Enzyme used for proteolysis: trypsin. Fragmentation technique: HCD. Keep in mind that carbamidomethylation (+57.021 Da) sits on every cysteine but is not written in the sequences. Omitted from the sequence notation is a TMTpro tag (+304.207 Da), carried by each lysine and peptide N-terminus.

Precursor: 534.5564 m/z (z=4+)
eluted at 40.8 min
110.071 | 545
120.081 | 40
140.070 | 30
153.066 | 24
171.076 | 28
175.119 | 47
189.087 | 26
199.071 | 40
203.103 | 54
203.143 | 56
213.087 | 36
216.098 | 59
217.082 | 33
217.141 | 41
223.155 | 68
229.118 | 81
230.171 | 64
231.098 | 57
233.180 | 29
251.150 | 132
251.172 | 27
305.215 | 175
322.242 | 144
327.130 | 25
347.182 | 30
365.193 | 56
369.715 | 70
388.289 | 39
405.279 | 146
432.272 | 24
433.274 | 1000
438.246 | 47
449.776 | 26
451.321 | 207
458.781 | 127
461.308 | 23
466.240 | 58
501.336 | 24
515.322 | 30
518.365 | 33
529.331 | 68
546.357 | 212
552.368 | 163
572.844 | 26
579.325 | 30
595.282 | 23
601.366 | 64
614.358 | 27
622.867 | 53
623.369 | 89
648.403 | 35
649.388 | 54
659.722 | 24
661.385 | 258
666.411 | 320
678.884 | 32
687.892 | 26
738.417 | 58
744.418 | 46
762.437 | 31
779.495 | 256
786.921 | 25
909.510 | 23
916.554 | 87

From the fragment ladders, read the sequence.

With m/z 534.5564 and charge 4+, the precursor has a neutral mass of 2134.196 Da.

y series, C-terminal residue first, counted from water plus a proton (19.018):
y1 451.321: +432.303 = K(+304.21)
y2 552.368: +101.047 = T
y3 666.411: +114.043 = N
y4 779.495: +113.084 = L/I
y5 916.554: +137.059 = H
Spacing between the final y ion and MH+: 1218.65 = a stretch that the mass alone does not identify

The b ions, taken from the N-terminus, build up from a proton (1.007):
b1 433.274: +432.267 = Q with the terminal +304.21
b2 546.357: +113.083 = L/I
b3 661.385: +115.028 = D
b4 762.437: +101.052 = T

From b 762.437, y 916.554 and the neutral mass: 457.22 = a stretch that the mass alone does not identify

Reading, N- to C-terminus: QLDT[457.22]HLNTK (unresolved stretches are given as masses). L stands for leucine or isoleucine, which have the same mass.

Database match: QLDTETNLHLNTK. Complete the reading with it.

ETNL accounts for the 457.22 gap (calc. 457.217).
Peptide mass: 2134.188 Da (calculated).

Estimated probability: 0.99
What each peak is:
- 110.071: imm. H
- 189.087: int. DT-28
- 199.071: int. DT-18
- 203.103: int. TE-28
- 213.087: int. TE-18
- 216.098: int. TN
- 217.082: int. DT
- 223.155: int. LH-28
- 229.118: int. LD
- 231.098: int. TE
- 251.150: int. LH
- 305.215: intact tag
- 365.193: int. NLH
- 405.279: a_1
- 433.274: b_1
- 449.776: y_5-18^2+
- 451.321: y_1
- 458.781: y_5^2+
- 466.240: int. TNLH
- 515.322: y_6^2+
- 518.365: a_2
- 529.331: b_2-17
- 546.357: b_2
- 552.368: y_2
- 614.358: y_8-17^2+
- 622.867: y_8^2+
- 648.403: y_3-18
- 649.388: y_3-17
- 661.385: b_3
- 666.411: y_3
- 744.418: b_4-18
- 762.437: b_4
- 779.495: y_4
- 786.921: y_11-17^2+
- 916.554: y_5